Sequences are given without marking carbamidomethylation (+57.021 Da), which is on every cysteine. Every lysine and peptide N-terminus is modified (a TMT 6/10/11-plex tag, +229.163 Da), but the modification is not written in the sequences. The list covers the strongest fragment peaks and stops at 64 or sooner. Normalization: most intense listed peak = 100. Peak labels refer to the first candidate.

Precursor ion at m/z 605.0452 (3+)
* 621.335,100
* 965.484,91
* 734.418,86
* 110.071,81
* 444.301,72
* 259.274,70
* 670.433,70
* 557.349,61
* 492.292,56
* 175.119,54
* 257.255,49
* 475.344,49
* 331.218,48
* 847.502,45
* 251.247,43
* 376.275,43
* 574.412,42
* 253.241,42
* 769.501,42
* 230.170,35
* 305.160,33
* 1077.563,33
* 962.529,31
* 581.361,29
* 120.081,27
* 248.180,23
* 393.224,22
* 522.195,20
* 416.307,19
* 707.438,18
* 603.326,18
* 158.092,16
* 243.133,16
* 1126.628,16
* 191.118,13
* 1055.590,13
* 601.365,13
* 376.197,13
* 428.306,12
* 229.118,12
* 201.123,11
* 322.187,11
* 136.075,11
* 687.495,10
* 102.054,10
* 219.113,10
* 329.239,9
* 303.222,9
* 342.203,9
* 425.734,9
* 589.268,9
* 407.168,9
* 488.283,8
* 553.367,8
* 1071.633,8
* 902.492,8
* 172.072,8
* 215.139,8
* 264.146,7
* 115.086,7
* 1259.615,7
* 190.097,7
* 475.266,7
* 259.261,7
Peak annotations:
* 670.433 = b(4)
* 557.349 = b(3)
* 475.344 = y(2)
* 376.275 = y(1)
* 574.412 = y(3)
* 769.501 = b(5)
* 230.170 = whole tag
* 1126.628 = b(9)
* 1055.590 = b(8)
* 428.306 = b(2)
* 687.495 = y(4)
* 102.054 = imm. E
* 329.239 = b(1)
* 342.203 = int(VEI)
Call: VVEIVNGDALVVK (very strong, 99%)
PTMs: only the fixed ones
Elemental formula: C77[13C]8H147N17[15N]2O23
Calculated monoisotopic mass: 1812.1126 Da
Precursor mass error: +0.6 ppm
Cleavages seen: 10 of 12
Protein match: Staphylococcal nuclease domain-containing protein 1 (MGAL_10B092222A, A0A8B6CGD1)
Protein positions: 399-411
Stretches of unproven order: N6-D8

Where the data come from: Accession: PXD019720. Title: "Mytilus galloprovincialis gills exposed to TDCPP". Origin (species): Mytilus galloprovincialis. Sample details: run type: fraction series; material: gills; mixed conditions: control, solvent control (acetone) and TDCPP 10 µg/L at 7 and 28 days; extract: high pH reversed-phase peptide fraction; fraction: fraction 5. Proteolytic enzyme: trypsin. The measurements were made on LTQ Orbitrap Elite.